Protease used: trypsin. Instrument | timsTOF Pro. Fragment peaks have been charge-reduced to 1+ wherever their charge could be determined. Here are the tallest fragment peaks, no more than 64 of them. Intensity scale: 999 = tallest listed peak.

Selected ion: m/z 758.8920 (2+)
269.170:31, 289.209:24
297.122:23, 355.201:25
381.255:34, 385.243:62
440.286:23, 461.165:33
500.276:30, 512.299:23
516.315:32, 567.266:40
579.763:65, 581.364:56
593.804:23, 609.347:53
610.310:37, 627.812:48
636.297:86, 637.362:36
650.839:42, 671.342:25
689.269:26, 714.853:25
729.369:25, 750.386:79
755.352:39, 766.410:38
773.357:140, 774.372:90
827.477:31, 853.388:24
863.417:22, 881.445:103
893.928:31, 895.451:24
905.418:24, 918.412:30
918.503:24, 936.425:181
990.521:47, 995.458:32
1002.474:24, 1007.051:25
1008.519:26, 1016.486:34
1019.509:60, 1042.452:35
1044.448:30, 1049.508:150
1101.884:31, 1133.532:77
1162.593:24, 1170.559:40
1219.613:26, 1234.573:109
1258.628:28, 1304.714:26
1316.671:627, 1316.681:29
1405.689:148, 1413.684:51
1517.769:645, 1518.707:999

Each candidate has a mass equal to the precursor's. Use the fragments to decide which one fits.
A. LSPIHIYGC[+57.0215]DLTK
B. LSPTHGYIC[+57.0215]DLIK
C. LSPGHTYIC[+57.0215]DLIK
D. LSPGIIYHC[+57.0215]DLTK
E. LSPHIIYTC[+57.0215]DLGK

LSPGIIYHC[+57.0215]DLTK, option D. b and y ion matches: 4 for A, 3 for B, 5 for C, 10 for D and 3 for E.

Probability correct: 99%
Identified fragments: 355.201: b4, 581.364: b6, 610.310: y10++, 636.297: y5, 750.386: p-NH3++, 755.352: y6-H2O, 773.357: y6, 918.412: y7-H2O, 936.425: y7, 1049.508: y8, 1162.593: y9, 1219.613: y10, 1316.671: y11